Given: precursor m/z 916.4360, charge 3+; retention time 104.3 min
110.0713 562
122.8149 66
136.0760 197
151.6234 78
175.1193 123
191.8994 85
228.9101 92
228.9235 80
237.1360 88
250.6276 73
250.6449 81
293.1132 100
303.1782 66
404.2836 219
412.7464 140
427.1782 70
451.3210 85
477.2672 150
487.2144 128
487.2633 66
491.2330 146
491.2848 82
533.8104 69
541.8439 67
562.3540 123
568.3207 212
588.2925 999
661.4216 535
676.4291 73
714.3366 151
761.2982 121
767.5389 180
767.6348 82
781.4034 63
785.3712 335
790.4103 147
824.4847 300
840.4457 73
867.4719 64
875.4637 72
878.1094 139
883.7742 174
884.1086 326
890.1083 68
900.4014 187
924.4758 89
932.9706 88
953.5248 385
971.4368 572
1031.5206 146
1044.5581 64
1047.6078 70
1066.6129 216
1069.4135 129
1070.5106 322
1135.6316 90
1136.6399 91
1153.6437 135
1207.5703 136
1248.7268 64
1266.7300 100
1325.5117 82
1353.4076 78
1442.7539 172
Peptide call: [+304.2071]-VTGVYELSLC[+57.0215]H[+15.9949]VADAGS[+79.9663]PGMQR
P(correct): 99%
Other candidates: none found
PTMs: a TMTpro tag on the N-terminus, carbamidomethylation on C10, oxidation on H11 and phosphorylation on S17
Theoretical neutral mass: 2746.2780 Da
Precursor error: +3.0 ppm
Explained intensity: 68%
Backbone bonds with an ion: 15 of 21
Source protein: Kinesin-like protein KIF1A (Kif1a, P33173)
Location: 1326-1347
Species: Mus musculus
Stretches of unproven order: T2-G3, C10-H11, A15-S17, P18-M20
Identified fragments:
588.2925	y(5)
971.4368	y(10)-H3PO4
110.0713	imm. H
661.4216	b(4)
953.5248	b(6)
785.3712	y(8)-H3PO4
884.1086	prec-H3PO4 3+ isotope
1070.5106	y(11)-H3PO4
824.4847	b(5)
404.2836	b(1)
1066.6129	b(7)
136.0760	imm. Y
900.4014	y(9)-H3PO4
883.7742	prec-H3PO4 3+
714.3366	y(7)-H3PO4
790.4103	b(11) 2+
1031.5206	b(17)-H3PO4 2+
1153.6437	b(8)
1069.4135	y(10)
562.3540	b(3)
175.1193	y(1)
293.1132	YE internal
1266.7300	b(9)
1136.6399	b(8)-H2O isotope
1135.6316	b(8)-H2O
932.9706	b(14) 2+
875.4637	b(13) 2+
427.1782	LC[+57.0215]H[+15.9949] internal
303.1782	y(2)
1248.7268	b(9)-H2O
781.4034	b(11)-H2O 2+

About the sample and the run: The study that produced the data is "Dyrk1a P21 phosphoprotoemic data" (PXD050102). The sample is from Mus musculus. Proteins were digested with trypsin. Precursors were fragmented using HCD; instrument: Orbitrap Fusion.